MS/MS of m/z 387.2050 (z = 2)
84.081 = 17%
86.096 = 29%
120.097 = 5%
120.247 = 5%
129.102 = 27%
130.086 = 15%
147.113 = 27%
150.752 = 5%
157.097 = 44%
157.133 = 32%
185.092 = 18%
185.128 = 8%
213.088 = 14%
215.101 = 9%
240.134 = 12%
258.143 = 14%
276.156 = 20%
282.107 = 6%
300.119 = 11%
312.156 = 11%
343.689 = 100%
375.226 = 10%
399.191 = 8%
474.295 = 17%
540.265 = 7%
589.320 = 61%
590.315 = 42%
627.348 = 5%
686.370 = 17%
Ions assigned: 84.081: Imm-K-17 | 129.102: y1-18 | 130.086: y1-17 | 147.113: y1 | 157.097: a2 | 185.092: b2 | 213.088: int PD | 215.101: int DV | 258.143: y2-18 | 276.156: y2 | 282.107: b3-18 | 300.119: b3 | 312.156: int PDV | 343.689: y6^2 | 375.226: y3 | 399.191: b4 | 474.295: y4 | 540.265: int PDVVE | 589.320: y5 | 686.370: y6
Suggested sequence: SPDVVEK
ID confidence: secure
Formula: C33H56N8O13
Explained intensity: 76%
Source protein: Methionine adenosyltransferase 2 subunit beta (RvY_14413, A0A1D1VR73)
Organism: Ramazzottius varieornatus
Neutral mass: 772.395 Da
Residues the ladder does not order: none

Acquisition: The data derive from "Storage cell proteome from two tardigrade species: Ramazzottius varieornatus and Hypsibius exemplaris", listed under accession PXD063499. The study covers Ramazzottius varieornatus and Hypsibius exemplaris. Recorded for this sample: material: storage cells; treatment: starved 48 h. Proteins were subjected to digestion with trypsin. Instrument used: Orbitrap Exploris 480. Fragmentation used: HCD.